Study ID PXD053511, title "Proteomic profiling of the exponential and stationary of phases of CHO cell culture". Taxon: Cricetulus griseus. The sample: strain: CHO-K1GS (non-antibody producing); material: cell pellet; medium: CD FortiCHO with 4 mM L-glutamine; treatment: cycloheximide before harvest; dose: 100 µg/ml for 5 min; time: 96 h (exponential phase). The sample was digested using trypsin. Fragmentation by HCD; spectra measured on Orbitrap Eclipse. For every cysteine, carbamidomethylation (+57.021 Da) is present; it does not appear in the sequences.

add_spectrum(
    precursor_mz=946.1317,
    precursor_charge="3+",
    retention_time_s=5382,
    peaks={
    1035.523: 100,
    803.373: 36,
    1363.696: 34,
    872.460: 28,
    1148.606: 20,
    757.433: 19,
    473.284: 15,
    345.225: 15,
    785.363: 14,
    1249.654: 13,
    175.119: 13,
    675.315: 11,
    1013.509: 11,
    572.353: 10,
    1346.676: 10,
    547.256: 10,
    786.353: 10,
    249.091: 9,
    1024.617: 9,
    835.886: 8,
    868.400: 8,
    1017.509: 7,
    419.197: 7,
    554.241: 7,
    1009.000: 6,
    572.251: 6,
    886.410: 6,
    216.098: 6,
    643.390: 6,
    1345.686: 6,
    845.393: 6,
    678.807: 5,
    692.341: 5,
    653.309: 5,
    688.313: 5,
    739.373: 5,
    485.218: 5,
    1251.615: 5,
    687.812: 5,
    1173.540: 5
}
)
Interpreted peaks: 175.119 y1 | 345.225 y3 | 473.284 y4 | 572.353 y5 | 643.390 y6 | 757.433 y7 | 872.460 y8 | 1035.523 y9 | 1148.606 y10 | 1249.654 y11 | 1363.696 y12 | 1017.509 y18(2+) | 249.091 b2 | 419.197 b4 | 547.256 b5 | 675.315 b6 | 803.373 b7 | 1013.509 b9 | 1173.540 b10 | 1345.686 y12-H2O | 1346.676 y12-NH3 | 1009.000 y18-NH3(2+) | 739.373 b7-CH4SO | 785.363 b7-H2O | 786.353 b7-NH3 | 216.098 NT internal | 485.218 PLCN internal | 572.251 PLCNS internal
Proposed peptide: M[Oxidation]TGLQQQPLCNSVNTIYDNAVQGLR
Conf.: very high
Elemental formula: C118H194N36O41S2
Precursor error: +3.1 ppm
Intensity explained: 86%
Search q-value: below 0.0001
Order taken from the database: M1-T2, G3-L4, P8-L9, N11-V13, G23-L24